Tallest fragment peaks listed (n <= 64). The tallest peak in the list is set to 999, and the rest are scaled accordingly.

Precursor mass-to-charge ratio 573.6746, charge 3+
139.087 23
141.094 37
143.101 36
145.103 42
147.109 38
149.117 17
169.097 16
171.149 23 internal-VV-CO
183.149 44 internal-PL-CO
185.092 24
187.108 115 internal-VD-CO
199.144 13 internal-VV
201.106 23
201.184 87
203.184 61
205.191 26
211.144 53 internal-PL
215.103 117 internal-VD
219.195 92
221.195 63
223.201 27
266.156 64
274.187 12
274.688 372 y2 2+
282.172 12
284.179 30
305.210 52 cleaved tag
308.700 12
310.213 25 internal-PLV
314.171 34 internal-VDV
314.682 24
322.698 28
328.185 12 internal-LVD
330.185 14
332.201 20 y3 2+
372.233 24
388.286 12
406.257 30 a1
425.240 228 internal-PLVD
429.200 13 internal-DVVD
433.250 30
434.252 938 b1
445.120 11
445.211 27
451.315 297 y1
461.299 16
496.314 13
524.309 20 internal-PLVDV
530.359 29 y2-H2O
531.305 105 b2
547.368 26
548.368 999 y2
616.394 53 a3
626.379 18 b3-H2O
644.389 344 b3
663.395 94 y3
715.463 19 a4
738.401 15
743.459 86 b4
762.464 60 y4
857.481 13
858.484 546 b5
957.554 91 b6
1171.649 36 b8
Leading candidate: (+304.21)-EPLVDVVDPK(+304.21)
ID confidence: 0.99
Molecular formula: C64[13C]14H131N17[15N]2O23
Precursor error: -3.2 ppm
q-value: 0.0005
Order not shown by the fragments: none

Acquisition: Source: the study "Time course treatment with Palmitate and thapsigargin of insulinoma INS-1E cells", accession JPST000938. organism=Rattus rattus. Sample details: material: INS-1E insulinoma cells; strain: INS-1E. The sample was digested using trypsin. Recorded with HCD fragmentation (instrument: LTQ Orbitrap Velos).